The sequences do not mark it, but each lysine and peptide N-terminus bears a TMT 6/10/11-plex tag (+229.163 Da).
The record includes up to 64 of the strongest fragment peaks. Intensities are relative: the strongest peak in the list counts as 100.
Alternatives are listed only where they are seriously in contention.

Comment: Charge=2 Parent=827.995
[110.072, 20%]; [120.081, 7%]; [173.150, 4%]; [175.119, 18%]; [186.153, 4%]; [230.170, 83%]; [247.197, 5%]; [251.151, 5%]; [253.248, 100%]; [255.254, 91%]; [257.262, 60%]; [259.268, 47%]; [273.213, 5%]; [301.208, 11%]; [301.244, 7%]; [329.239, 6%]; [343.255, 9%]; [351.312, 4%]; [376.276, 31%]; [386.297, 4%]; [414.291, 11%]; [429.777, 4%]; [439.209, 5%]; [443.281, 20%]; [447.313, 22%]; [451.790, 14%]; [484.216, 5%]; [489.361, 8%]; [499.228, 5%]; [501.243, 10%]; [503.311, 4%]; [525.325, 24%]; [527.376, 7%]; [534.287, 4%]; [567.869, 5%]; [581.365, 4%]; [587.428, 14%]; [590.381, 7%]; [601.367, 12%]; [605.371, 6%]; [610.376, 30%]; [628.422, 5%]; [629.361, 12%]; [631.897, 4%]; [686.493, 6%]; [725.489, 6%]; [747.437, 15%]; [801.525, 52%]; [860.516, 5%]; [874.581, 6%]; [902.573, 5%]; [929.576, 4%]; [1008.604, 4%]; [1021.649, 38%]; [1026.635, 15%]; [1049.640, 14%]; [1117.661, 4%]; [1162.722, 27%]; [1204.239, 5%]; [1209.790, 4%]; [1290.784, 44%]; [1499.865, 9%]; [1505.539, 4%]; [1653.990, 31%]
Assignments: y1 at 376.276; y2 at 489.361; y4 at 725.489; y6 at 929.576; y7 at 1026.635; b1 at 329.239; b2 at 443.281; b3 at 629.361; b7(2+) at 534.287; a1 at 301.244; a3 at 601.367; imm(H) at 110.072; imm(F) at 120.081; cleaved tag at 230.170
Ranking:
  VNWPGFHVLK - probable, 90%
Mods: only the fixed ones; Formula: C75[13C]8H125N17[15N]2O16; Monoisotopic mass: 1653.9761 Da; Explained intensity: 22%; Backbone bonds with an ion: 8 of 9; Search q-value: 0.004

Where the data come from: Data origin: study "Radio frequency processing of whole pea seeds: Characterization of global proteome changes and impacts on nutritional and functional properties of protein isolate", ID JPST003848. Species: Lathyrus oleraceus subsp. oleraceus. Experimental condition: material: seed protein isolate. enzyme=trypsin. The peptides were measured on Q Exactive.